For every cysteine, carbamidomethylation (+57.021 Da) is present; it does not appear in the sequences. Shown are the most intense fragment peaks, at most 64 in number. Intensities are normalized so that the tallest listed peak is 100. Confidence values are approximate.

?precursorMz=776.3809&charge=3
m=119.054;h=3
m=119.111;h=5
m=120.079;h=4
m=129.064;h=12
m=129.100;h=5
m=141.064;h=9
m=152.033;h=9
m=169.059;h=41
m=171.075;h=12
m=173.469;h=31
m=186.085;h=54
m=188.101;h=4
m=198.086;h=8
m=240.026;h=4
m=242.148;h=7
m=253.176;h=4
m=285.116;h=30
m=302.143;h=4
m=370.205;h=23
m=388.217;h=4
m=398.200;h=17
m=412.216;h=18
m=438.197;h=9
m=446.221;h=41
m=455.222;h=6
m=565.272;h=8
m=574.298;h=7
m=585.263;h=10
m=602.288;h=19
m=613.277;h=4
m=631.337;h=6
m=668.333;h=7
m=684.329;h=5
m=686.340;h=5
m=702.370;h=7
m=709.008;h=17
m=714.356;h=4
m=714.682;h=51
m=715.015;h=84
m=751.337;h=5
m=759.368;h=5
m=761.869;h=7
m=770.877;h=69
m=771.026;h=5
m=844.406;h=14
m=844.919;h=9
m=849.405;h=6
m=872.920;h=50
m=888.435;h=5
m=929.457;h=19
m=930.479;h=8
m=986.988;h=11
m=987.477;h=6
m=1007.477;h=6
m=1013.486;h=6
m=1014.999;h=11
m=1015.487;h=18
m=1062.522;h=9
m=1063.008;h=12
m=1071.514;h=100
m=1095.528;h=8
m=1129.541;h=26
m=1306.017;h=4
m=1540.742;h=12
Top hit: GQP[+15.9949]GNIGFP[+15.9949]GP[+15.9949]KGPSGEAGKP[+15.9949]GEK
Confidence: moderate, 75%
Peak annotations: 446.221 y4, 631.337 y6, 702.370 y7, 888.435 y9, 1129.541 y12, 565.272 y12(2+), 714.356 y15(2+), 1540.742 y16, 770.877 y16(2+), 844.406 y17(2+), 872.920 y18(2+), 929.457 y19(2+), 1014.999 y21(2+), 1071.514 y22(2+), 714.682 y22(3+), 186.085 b2, 129.100 y1-H2O, 761.869 y16-H2O(2+), 1062.522 y22-H2O(2+), 1063.008 y22-NH3(2+), 169.059 b2-NH3, 129.064 internal AG, 171.075 internal P[+15.9949]G, 242.148 internal P[+15.9949]K, 285.116 internal P[+15.9949]GN, 370.205 internal KGPS, 398.200 internal P[+15.9949]GNI, 412.216 internal P[+15.9949]GP[+15.9949]K, 455.222 internal P[+15.9949]GNIG, 602.288 internal P[+15.9949]GNIGF, 120.079 imm(F), 715.015 y22(3+) 13C

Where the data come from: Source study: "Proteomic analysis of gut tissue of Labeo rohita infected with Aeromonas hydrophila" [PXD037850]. The biological source of the sample is Labeo rohita. Digested with trypsin. Mass spectrometer Orbitrap Fusion, fragmentation HCD.